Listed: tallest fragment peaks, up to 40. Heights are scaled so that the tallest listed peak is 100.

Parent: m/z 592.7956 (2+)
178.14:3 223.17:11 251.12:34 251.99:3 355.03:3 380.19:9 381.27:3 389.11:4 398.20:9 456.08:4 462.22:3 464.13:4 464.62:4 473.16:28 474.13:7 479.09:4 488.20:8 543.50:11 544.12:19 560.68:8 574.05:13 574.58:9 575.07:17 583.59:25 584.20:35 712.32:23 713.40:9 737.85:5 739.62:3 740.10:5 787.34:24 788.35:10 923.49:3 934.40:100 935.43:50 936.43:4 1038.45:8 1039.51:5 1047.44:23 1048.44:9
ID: HLFWQPNDK
P(correct): 0.99
PTMs: none
Calculated mass: 1183.5774 Da
Precursor mass error: -0.7 ppm
Bond coverage: 6 of 8
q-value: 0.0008
Taxon: Saccharomyces cerevisiae
Observed mass: 1183.577 Da
Order not fixed by the main ion series: W4-Q5, P6-N7
Peak assignments: {"934.40": "y7", "935.43": "y7 M+1", "251.12": "b2", "473.16": "y4", "583.59": "precursor-H2O^2+", "787.34": "y6", "712.32": "b5", "1047.44": "y8", "223.17": "a2", "788.35": "y6 M+1", "380.19": "b3-H2O", "1048.44": "y8 M+1", "398.20": "b3", "713.40": "b5 M+1", "1038.45": "b8", "474.13": "y4 M+1", "1039.51": "b8 M+1", "456.08": "y4-NH3", "381.27": "b3-H2O M+1", "923.49": "b7", "462.22": "b7^2+"}

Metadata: Source species: Saccharomyces cerevisiae. Experimental condition: material: Rad3-protein A immunoprecipitate (TFIIH) from whole-cell extract; medium: CSM minus leucine; extract: IgG pull-down, TEV elution, trypsin digest. Cleaved with trypsin. The instrument used was Orbitrap Eclipse. The fragment scans are low resolution (about ±0.5 m/z).